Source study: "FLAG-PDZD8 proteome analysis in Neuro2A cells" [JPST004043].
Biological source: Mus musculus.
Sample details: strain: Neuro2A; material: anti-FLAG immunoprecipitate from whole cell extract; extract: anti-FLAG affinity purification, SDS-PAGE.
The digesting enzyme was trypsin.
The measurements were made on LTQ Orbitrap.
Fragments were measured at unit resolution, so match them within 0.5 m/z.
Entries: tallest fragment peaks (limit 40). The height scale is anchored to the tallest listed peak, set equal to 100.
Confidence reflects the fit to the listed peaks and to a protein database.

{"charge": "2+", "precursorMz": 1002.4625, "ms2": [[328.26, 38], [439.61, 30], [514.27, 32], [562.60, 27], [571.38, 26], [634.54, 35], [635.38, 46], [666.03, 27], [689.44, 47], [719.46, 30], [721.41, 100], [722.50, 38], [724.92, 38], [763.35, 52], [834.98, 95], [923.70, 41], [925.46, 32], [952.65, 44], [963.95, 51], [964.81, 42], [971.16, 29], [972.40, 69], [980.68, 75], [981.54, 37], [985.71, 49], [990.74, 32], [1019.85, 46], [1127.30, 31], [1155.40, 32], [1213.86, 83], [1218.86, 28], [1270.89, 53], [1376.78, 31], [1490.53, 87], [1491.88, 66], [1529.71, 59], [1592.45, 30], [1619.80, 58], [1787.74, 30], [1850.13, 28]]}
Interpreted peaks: 634.54: y_5 | 721.41: y_6 +S | 963.95: y_8 +EI | 1213.86: y_10 +SY | 1376.78: y_11 +Y | 1490.53: y_13 +GG | 1619.80: y_14 +E | 923.70: y_16^2 +PE | 514.27: b_4 | 571.38: b_5 +G | 722.50: y_6 isotope
Candidates:
#1 [Carbamidomethyl]-TPEEGGYSYEISEKTTR (90%)
Theoretical neutral mass: 2002.9120 Da | Precursor mass error: -0.8 ppm | Cleavages seen: 9 of 16 | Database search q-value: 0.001 | Source protein: Microtubule-associated protein 1B (Map1b, P14873) | Location: 1945-1961 | Taxon: Mus musculus | Precursor neutral mass: 2002.910 Da | Residues whose order the peaks leave open: P2-E3, S8-Y9, E10-I11, E13-R17